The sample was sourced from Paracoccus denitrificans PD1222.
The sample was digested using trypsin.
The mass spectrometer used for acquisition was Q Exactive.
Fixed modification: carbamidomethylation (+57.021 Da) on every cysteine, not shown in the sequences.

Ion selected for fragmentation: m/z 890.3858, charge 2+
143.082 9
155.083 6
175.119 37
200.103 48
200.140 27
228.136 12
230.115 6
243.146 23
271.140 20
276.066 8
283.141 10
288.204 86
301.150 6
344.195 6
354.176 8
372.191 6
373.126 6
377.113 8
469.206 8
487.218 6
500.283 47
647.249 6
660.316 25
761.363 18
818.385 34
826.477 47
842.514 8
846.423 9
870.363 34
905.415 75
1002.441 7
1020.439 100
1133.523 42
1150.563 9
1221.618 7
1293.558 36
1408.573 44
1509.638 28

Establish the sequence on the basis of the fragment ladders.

With m/z 890.3858 and charge 2+, the precursor has a neutral mass of 1778.757 Da.

We read the y series from the C-terminus, starting from water plus a proton (19.018):
y1 175.119: +156.101 = R
y2 288.204: +113.085 = L/I
y4 500.283: +212.079 = a gap that fits D + P (order open)
y5 660.316: +160.033 = C(+57.02)
y6 761.363: +101.047 = T
y7 818.385: +57.022 = G
y8 905.415: +87.030 = S
y9 1020.439: +115.024 = D
y10 1133.523: +113.084 = L/I
y11 1293.558: +160.035 = C(+57.02)
y12 1408.573: +115.015 = D
y13 1509.638: +101.065 = T
Beyond the last y ion, up to the whole peptide (MH+): 270.13 = a gap that fits N + R (order open)

b series from the N-terminal end, starting value H+ (1.007):
b2 143.082: +142.075 = maybe A + A
b3 200.103: +57.021 = G
b4 271.140: +71.037 = A
b5 372.191: +101.051 = T
b6 487.218: +115.027 = D
b7 647.249: +160.031 = C(+57.02)

That gives (142.075 Da)GATDCLDSGTC(212.079 Da)LR; these steps do not settle the rest. L stands for leucine or isoleucine, which have the same mass.

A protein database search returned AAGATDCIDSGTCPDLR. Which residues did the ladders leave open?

AA accounts for the 142.075 gap (calc. 142.074).
PD accounts for the 212.079 gap (calc. 212.080).
Its calculated mass is 1778.756 Da, and the precursor gives 1778.757.

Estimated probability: 99%
Marked peaks: b(2) at 143.08, y(1) at 175.12, b(3) at 200.10, internal GAT at 230.12, a(4) at 243.15, b(4) at 271.14, internal DC at 276.07, y(2) at 288.20, internal AGAT at 301.15, a(5) at 344.20, b(5)-H2O at 354.18, b(5) at 372.19, internal TDC at 377.11, b(6)-H2O at 469.21, b(6) at 487.22, y(4) at 500.28, b(7) at 647.25, y(5) at 660.32, y(6) at 761.36, y(7) at 818.39, y(8) at 905.42, y(9)-H2O at 1002.44, y(9) at 1020.44, y(10) at 1133.52, y(11) at 1293.56, y(12) at 1408.57, y(13) at 1509.64